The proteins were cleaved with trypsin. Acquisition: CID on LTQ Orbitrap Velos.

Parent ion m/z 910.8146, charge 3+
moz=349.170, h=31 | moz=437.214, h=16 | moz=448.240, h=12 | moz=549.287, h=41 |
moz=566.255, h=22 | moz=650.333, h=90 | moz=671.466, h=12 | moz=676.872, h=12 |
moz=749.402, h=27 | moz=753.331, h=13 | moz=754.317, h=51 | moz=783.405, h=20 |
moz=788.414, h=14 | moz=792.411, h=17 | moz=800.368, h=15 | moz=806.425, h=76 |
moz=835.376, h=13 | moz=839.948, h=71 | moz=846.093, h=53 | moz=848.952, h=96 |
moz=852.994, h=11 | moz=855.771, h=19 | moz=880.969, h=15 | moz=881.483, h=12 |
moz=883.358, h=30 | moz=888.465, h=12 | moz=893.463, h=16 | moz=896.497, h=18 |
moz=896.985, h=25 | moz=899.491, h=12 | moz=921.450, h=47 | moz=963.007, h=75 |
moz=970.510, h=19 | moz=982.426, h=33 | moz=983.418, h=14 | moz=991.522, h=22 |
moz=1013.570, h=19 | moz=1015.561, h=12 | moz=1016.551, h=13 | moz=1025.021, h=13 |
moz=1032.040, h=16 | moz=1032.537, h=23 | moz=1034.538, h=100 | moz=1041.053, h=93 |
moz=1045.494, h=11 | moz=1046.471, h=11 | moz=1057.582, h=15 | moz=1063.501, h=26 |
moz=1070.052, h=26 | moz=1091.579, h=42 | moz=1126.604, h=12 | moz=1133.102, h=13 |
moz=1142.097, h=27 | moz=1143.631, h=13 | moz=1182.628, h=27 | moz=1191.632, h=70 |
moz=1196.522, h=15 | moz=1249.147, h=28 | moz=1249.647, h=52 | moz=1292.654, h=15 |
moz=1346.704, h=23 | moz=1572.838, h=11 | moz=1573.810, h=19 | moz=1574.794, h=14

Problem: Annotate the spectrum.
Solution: 349.170 y3 +DSK, 448.240 y4 +V, 549.287 y5 +T, 650.333 y6 +T, 749.402 y7 +V, 806.425 y8 +G, 921.450 y9 +D, 1034.538 y10 +I, 880.969 y18^2, 970.510 b9, 676.872 b13^2, 792.411 b16^2 +GSS, 848.952 b17^2 +L, 963.007 b19^2 +ID, 991.522 b20^2 +G, 1041.053 b21^2 +V, 1091.579 b22^2 +T, 1142.097 b23^2 +T, 1191.632 b24^2 +V, 1249.147 b25^2 +D, 1292.654 b26^2 +S, 788.414 y8-18, 783.405 b16-18^2, 839.948 b17-18^2, 896.497 b18-18^2, 896.985 b18-17^2, 1032.040 b21-18^2, 1032.537 b21-17^2, 1133.102 b23-18^2, 1182.628 b24-18^2, 1249.647 b25^2 13C

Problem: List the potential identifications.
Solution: GFIEGNPVRPTALGSSLIDGVTTVDSK (prob. 99%)

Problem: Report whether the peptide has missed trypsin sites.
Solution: None.

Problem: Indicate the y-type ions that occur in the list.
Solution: y3, y4, y5, y6, y7, y8, y9, y10 and y18.

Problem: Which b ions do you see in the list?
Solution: b9, b13, b16, b17, b19, b20, b21, b22, b23, b24, b25 and b26.

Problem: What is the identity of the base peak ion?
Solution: At m/z 1034.538: y10, corresponding to the last 10 residues (IDGVTTVDSK), charge 1+.